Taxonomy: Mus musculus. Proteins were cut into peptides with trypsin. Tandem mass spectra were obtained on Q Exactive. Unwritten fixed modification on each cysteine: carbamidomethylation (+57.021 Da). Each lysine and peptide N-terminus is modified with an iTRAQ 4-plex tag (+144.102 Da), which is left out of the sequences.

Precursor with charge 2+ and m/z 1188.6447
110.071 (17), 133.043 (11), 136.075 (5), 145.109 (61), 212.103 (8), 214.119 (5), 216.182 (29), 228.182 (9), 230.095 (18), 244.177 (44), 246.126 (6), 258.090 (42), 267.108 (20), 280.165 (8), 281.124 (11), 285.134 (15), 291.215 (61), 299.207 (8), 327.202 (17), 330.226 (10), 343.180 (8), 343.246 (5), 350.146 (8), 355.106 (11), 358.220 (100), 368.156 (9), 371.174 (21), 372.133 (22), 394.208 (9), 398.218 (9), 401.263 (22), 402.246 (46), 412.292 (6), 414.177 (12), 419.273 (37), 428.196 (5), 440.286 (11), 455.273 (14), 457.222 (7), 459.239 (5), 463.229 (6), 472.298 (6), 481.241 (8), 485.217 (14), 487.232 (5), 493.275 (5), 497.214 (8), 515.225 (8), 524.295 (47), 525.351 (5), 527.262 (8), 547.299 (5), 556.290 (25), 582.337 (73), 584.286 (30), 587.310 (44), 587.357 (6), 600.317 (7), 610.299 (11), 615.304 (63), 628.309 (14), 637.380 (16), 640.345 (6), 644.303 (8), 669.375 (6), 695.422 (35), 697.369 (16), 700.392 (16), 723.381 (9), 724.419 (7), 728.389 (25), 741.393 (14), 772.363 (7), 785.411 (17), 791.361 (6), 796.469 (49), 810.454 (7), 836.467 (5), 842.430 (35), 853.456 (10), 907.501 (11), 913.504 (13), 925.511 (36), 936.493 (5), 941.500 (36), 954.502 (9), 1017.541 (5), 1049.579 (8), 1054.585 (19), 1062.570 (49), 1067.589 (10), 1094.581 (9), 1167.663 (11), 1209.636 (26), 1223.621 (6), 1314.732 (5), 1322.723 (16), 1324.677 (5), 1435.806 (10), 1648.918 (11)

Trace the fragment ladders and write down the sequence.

In neutral form, the 2+ precursor at m/z 1188.6447 has a mass of 2375.275 Da.

Here is the y series, read from the C-terminus and starting from water plus a proton (19.018):
y1 291.215: +272.197 = K(+144.10)
y2 419.273: +128.058 = Q
y3 582.337: +163.064 = Y
y4 695.422: +113.085 = L/I
y5 796.469: +101.047 = T
y6 925.511: +129.042 = E
y7 1062.570: +137.059 = H
y8 1209.636: +147.066 = F
y9 1322.723: +113.087 = L/I
y10 1435.806: +113.083 = L/I
y(n) 1648.918: +213.112 = a gap, perhaps G + R, or N + V
Interval from the last y ion to the full peptide (MH+): 727.36 = a stretch of undetermined residues

b series, read from the N-terminus, beginning at a proton (1.007):
b1 244.177: +243.170 = V with the terminal +144.10
b2 358.220: +114.043 = N
b3 455.273: +97.053 = P
b4 615.304: +160.031 = C(+57.02)
b5 728.389: +113.085 = L/I
b6 785.411: +57.022 = G
b7 842.430: +57.019 = G
b8 941.500: +99.070 = V
b9 1054.585: +113.085 = L/I
b10 1167.663: +113.078 = L/I
b11 1314.732: +147.069 = F

The matched sequence, VNPCIGGVILFHETLYQK, has a theoretical mass of 2375.292 Da. The mass differences alone cannot distinguish L from I.

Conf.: 90%
Explained peaks: b2 = 358.220, y3 = 582.337, b4 = 615.304, y1 = 291.215, cleaved tag = 145.109, y7 = 1062.570, y5 = 796.469, y2-NH3 = 402.246, a4 = 587.310, b1 = 244.177, int PC = 258.090, y2 = 419.273, y6 = 925.511, b8 = 941.500, y4 = 695.422, b7 = 842.430, int PCIGGV = 584.286, a1 = 216.182, y8 = 1209.636, b5 = 728.389, int NPC = 372.133, y2-H2O = 401.263, int PCI = 371.174, int HE = 267.108, b9 = 1054.585, int PC-CO = 230.095, imm(H) = 110.071, b6 = 785.411, int IGGV = 327.202, y9 = 1322.723, a5 = 700.392, int FH = 285.134, b3 = 455.273, int NPCI = 485.217, a8 = 913.504, int FHE = 414.177, imm(C(cam)) = 133.043, y6-H2O = 907.501, b10 = 1167.663, y13 = 1648.918, a2 = 330.226, y10 = 1435.806, int HET = 368.156, int LFH = 398.218, int HET-H2O = 350.146, int NP = 212.103, int HETL = 481.241, int FHET = 515.225, int LFHE = 527.262, b11 = 1314.732, imm(Y) = 136.075, int PCIG = 428.196, int GGV = 214.119